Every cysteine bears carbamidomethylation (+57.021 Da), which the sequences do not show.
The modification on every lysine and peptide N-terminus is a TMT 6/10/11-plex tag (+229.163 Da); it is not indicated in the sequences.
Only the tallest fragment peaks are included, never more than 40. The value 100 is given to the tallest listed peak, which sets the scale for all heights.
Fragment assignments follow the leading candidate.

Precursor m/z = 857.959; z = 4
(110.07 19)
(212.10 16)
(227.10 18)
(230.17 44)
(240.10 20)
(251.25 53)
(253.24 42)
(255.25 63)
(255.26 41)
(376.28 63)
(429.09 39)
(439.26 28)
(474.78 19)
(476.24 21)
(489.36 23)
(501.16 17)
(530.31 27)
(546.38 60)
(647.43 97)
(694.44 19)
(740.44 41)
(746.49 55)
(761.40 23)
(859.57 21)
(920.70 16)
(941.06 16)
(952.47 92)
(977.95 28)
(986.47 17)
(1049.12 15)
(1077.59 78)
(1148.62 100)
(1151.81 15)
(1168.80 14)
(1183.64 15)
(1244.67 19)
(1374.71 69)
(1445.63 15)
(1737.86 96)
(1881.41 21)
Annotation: imm. H 110.07, int. PE 227.10, whole tag 230.17, y1 376.28, b6(2+) 439.26, b7(2+) 474.78, y2 489.36, b3 530.31, y3 546.38, y4 647.43, b5 740.44, y5 746.49, b12(2+) 761.40, y6 859.57, b16-17(2+) 977.95, b16(2+) 986.47, b8 1077.59, b9 1148.62, b11 1374.71, b14 1737.86
Potential peptides:
1. QTAPIHAEAPEFTDM(ox)SVEQEILVTGIK (confidence 99%)
Elemental formula: C146[13C]8H248N34[15N]2O49S; Theoretical neutral mass: 3427.7951 Da; Share of listed intensity explained: 62%; Cleavages seen: 16 of 26; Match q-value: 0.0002; Protein match: ATP synthase subunit beta (A0A3Q2CPA7); Protein positions: 152-178; Protein's organism: Cyprinodon variegatus; Residues whose order the peaks leave open: Q1-A3, P4-I5, P10-E11, T13-D14, M15-S16, V17-I21

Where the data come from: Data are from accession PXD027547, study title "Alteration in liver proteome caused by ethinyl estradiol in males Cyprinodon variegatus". Sample organism: Cyprinodon variegatus. The sample: run type: fraction series; material: liver; sex: male; TMT mix: 5 ethinyl estradiol 100 ng/L pools and 5 solvent control (DMSO) pools; time: 7 days exposure. Digest: trypsin. The spectra were recorded on LTQ Orbitrap Elite.